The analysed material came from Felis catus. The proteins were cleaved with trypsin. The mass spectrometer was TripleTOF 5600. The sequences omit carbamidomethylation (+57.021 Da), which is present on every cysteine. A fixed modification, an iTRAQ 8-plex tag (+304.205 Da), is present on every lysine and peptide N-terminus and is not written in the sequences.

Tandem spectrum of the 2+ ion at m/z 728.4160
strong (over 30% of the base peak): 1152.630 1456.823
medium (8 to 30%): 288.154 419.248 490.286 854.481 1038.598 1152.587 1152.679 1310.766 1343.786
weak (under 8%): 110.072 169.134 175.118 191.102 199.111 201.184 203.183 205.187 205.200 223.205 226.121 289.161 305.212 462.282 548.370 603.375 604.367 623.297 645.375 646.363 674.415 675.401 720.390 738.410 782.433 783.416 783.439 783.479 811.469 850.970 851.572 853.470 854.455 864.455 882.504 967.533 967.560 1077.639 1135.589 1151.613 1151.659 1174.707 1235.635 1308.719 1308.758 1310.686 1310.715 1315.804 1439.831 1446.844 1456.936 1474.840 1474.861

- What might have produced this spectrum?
  1. NALAHALQSAR | near certain, 99%

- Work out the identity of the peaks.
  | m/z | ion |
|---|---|
| 419.248 | b1 |
| 490.286 | b2 |
| 175.118 | y1 |
| 603.375 | b3 |
| 674.415 | b4 |
| 882.504 | b6 |
| 305.212 | tag ion |
| 782.433 | y7 |
| 783.439 | y7+i |
| 853.470 | y8 |
| 783.479 | a5 |
| 110.072 | imm H |
| 645.375 | y6 |
| 811.469 | b5 |

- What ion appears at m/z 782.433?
  m/z 782.433: y7, the last 7 residues (HALQSAR), charge 1+.

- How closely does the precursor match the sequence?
  Expected m/z 728.4203; deviation -5.9 ppm.

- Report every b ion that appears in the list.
  b1, b2, b3, b4, b5 and b6.

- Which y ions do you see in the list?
  y1, y6, y7 and y8.